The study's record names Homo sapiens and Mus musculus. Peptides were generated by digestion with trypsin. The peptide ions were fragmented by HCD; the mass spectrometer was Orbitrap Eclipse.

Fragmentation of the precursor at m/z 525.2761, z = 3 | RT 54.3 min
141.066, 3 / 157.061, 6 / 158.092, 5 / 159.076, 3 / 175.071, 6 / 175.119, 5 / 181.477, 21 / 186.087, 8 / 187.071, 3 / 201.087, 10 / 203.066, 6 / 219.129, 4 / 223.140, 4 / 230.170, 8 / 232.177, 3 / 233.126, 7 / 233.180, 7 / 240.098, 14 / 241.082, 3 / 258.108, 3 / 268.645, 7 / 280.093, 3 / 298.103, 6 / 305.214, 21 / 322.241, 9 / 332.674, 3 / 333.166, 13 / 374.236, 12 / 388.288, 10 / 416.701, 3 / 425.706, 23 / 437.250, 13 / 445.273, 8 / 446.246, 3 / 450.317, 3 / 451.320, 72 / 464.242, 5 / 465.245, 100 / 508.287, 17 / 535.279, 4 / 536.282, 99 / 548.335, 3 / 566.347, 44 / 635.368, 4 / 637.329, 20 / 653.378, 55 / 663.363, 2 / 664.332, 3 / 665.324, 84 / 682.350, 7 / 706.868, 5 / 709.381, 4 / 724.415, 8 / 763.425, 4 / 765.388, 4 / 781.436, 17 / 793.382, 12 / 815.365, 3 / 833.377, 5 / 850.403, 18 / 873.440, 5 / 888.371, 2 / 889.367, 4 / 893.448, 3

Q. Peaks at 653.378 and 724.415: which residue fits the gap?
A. The spacing comes out at 71.037. That corresponds to alanine (A), residue mass 71.037.

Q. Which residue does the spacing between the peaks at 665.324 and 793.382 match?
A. The residue mass of glutamine (Q) is 128.059, which matches the gap of 128.058.

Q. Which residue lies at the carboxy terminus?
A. Lysine, written K.

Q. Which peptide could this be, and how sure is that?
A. {"[TMTpro]-C[Carbamidomethyl]AEQGASDK[TMTpro]": "firm, 99%"}

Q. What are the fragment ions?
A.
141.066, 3 AS-H2O internal / 157.061, 6 ? / 158.092, 5 QG-CO internal / 159.076, 3 AS internal / 175.071, 6 SD-CO internal / 175.119, 5 ? / 181.477, 21 ? / 186.087, 8 QG internal / 187.071, 3 ? / 201.087, 10 AE internal / 203.066, 6 SD internal / 219.129, 4 ? / 223.140, 4 ? / 230.170, 8 ? / 232.177, 3 ? / 233.126, 7 ? / 233.180, 7 ? / 240.098, 14 EQ-H2O internal / 241.082, 3 ? / 258.108, 3 EQ internal / 268.645, 7 ? / 280.093, 3 ? / 298.103, 6 ? / 305.214, 21 tag ion / 322.241, 9 ? / 332.674, 3 ? / 333.166, 13 ? / 374.236, 12 ? / 388.288, 10 ? / 416.701, 3 ? / 425.706, 23 ? / 437.250, 13 a1 / 445.273, 8 ? / 446.246, 3 y6-H2O^2 / 450.317, 3 ? / 451.320, 72 y1 / 464.242, 5 ? / 465.245, 100 b1 / 508.287, 17 a2 / 535.279, 4 ? / 536.282, 99 b2 / 548.335, 3 y2-H2O / 566.347, 44 y2 / 635.368, 4 y3-H2O / 637.329, 20 a3 / 653.378, 55 y3 / 663.363, 2 ? / 664.332, 3 ? / 665.324, 84 b3 / 682.350, 7 ? / 706.868, 5 ? / 709.381, 4 ? / 724.415, 8 y4 / 763.425, 4 y5-H2O / 765.388, 4 a4 / 781.436, 17 y5 / 793.382, 12 b4 / 815.365, 3 ? / 833.377, 5 b5-NH3 / 850.403, 18 b5 / 873.440, 5 ? / 888.371, 2 ? / 889.367, 4 ? / 893.448, 3 ?

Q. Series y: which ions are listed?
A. y1, y2, y3, y4 and y5.

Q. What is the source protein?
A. Elongation factor-like GTPase 1 (Efl1, Q8C0D5, Mus musculus), residues 902 to 910.

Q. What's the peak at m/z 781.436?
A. The peak at m/z 781.436 is assigned to y5, which represents the last 5 residues (GASDK), charge 1+.